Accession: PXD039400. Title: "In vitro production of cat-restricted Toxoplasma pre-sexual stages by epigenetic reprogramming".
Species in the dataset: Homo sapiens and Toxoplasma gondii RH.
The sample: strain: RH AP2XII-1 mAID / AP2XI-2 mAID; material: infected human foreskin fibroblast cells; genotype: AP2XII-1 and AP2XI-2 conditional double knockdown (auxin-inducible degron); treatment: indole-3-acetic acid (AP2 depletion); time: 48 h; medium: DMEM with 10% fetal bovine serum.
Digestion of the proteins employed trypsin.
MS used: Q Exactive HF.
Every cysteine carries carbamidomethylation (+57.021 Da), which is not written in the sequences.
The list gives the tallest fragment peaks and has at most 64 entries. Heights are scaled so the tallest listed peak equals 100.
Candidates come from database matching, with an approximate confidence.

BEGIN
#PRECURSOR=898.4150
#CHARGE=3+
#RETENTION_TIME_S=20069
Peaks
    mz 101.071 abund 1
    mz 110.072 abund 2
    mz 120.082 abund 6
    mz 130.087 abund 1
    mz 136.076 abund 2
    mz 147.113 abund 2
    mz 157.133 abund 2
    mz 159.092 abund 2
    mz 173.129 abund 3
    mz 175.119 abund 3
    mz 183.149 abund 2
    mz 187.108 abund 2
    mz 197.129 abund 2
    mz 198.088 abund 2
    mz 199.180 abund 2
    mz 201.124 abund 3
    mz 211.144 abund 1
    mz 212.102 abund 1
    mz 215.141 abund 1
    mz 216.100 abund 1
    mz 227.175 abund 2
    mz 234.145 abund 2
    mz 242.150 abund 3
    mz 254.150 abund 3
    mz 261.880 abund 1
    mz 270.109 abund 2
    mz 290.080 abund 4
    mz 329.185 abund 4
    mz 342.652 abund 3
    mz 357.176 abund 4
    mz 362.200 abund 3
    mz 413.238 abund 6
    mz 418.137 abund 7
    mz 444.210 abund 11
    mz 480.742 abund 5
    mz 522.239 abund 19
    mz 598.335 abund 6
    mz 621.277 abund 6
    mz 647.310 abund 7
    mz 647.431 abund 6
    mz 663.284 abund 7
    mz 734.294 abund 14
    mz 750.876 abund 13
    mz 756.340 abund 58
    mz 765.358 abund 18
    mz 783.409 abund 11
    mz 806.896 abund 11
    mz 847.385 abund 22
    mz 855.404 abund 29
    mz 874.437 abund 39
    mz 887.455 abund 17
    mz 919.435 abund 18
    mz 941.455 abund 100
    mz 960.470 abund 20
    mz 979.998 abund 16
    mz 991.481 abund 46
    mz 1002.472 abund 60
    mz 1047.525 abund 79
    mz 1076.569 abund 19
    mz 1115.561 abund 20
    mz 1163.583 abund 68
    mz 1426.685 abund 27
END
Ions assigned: 101.071 -> imm(Q), 120.082 -> imm(F), 130.087 -> y1-NH3, 147.113 -> y1, 157.133 -> a2, 234.145 -> y2, 254.150 -> b3-H2O, 329.185 -> int(LQS), 362.200 -> y3, 418.137 -> int(CEQ), 522.239 -> y4, 621.277 -> y10-H2O²⁺, 734.294 -> b7, 756.340 -> y6, 847.385 -> b8, 855.404 -> y7, 960.470 -> b9, 1002.472 -> y8
Sequence: ALSM[Oxidation]AEDLLQSVCEQFVSFCQSK
Assignment confidence: highly likely
Lower-ranked matches: n/a
Mods: oxidation on M4
Monoisotopic mass: 2692.2183 Da
Precursor error: +1.8 ppm
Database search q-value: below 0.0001
Observed mass: 2692.223 Da
Order taken from the database: A1-D7, Q10-Q15, S18-F19